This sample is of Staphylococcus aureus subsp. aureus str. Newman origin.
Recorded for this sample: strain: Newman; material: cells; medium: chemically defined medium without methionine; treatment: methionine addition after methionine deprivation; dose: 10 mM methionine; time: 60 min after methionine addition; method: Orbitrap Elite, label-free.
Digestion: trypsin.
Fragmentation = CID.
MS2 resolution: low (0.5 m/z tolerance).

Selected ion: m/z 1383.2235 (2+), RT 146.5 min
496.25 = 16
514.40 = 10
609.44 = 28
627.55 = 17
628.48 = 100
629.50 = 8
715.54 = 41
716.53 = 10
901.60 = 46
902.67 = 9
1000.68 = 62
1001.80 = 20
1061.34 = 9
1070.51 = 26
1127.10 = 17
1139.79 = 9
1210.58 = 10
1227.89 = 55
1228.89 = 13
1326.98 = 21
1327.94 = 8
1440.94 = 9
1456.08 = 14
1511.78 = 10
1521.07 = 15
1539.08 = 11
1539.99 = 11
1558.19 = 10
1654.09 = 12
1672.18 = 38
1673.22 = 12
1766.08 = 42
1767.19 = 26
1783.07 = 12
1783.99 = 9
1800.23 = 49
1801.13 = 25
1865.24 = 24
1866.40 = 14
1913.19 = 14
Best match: TVLAEIPEIQDTEVNIVWSPPWTK - 0.99
Molecular formula: C128H197N29O39 | Calculated mass: 2764.4323 Da | Precursor error: +0.0 ppm | Explained intensity: 90% | Cleavages seen: 12 of 23 | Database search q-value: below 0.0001 | Measured neutral mass: 2764.432 Da
Labelled peaks: {"y5": 628.48, "y6": 715.54, "y7": 901.60, "y8": 1000.68, "y10": 1227.89, "y11": 1326.98, "y12": 1456.08, "y14": 1672.18, "y15": 1800.23, "y16": 1913.19, "y18++": 1070.51, "b5": 514.40, "b6": 627.55, "b14": 1539.08, "b16": 1766.08, "b17": 1865.24, "y14-H2O": 1654.09, "y15-NH3": 1783.07, "y18-H2O++": 1061.34, "b6-H2O": 609.44, "b14-H2O": 1521.07, "y5 13C": 629.50, "y6 13C": 716.53, "y7 13C": 902.67, "y8 13C": 1001.80, "y10 13C": 1228.89, "y11 13C": 1327.94, "y14 13C": 1673.22, "b16 13C": 1767.19, "y15-NH3 13C": 1783.99, "y15 13C": 1801.13, "b17 13C": 1866.40}